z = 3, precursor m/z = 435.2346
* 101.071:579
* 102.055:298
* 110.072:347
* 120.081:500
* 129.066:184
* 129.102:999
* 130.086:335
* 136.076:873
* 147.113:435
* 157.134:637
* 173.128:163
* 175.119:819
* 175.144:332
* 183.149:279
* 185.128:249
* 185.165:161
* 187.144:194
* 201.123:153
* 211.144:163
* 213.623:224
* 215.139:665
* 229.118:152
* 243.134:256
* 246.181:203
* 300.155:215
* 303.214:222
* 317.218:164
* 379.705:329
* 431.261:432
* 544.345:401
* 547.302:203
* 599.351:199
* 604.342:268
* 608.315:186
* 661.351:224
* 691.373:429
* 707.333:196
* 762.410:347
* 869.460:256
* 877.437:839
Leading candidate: LEALDASTAEKR
Confidence: 0.99
Modified residues: none; Elemental formula: C54H94N16O21; Monoisotopic mass: 1302.6779 Da; Precursor error: +3.1 ppm; Explained intensity: 31%; Bonds covered: 7 of 11; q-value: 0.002; Observed mass: 1302.682 Da; Residues the ladder does not order: L1-E2, A3-L4, T8-E10
Labelled peaks: y8 877.437 | y1 175.119 | a2 215.139 | y6 691.373 | y7 762.410 | immonium E 102.055 | y5 604.342 | b2 243.134 | y2 303.214 | int ALD 300.155

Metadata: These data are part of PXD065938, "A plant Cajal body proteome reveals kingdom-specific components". Sample organism: Nicotiana benthamiana. Sample details: material: leaf; extract: streptavidin-enriched biotinylated proteins; treatment: biotin labelling; method: Q Exactive HF, top7; pooled peak list. Protease: trypsin. The software merged each recognised isotope cluster into one peak at charge 1.